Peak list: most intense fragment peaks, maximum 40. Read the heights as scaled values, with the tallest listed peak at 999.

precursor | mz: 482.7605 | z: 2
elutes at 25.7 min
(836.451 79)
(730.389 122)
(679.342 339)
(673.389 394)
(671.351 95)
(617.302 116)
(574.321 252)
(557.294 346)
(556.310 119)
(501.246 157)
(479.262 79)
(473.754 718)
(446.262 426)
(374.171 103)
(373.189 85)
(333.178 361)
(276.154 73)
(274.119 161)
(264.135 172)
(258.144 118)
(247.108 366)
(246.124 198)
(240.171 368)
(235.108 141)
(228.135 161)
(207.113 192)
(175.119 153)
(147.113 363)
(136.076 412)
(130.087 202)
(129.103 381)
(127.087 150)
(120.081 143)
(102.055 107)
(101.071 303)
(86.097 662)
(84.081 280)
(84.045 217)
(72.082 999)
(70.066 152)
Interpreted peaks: none made
Proposed peptide: unidentified

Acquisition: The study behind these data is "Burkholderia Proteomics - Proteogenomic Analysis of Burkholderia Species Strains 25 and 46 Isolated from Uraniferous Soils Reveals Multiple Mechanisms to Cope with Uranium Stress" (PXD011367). Organism(s): Burkholderia sp. H5.7(2011). Sample conditions: strain: SRS-46; genome: SAMN08567954; material: cells; treatment: untreated (no uranium); dose: 0 µM uranium; time: 1 day; medium: 4 M medium with 0.04% yeast extract. Cleaved with trypsin. The data come from Q Exactive.